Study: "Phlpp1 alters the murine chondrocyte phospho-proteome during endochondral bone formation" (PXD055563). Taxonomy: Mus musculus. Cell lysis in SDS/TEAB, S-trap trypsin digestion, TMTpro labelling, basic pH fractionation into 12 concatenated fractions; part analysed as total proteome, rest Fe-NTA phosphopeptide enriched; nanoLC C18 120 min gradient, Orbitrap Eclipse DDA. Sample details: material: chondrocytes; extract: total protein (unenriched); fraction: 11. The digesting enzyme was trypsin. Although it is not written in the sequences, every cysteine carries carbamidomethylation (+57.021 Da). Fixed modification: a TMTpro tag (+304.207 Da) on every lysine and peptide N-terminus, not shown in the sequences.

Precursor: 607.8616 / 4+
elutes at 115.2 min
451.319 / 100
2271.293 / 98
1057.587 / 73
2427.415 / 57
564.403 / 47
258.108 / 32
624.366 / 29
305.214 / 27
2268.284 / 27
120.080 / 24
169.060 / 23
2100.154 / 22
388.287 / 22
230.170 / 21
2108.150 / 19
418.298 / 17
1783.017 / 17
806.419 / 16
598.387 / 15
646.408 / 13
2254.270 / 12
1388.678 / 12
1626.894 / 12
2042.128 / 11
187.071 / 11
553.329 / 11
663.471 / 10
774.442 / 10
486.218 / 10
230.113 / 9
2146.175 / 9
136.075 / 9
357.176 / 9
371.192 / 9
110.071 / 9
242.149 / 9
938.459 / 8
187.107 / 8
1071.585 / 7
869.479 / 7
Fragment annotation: none made
Putative IDs: unidentified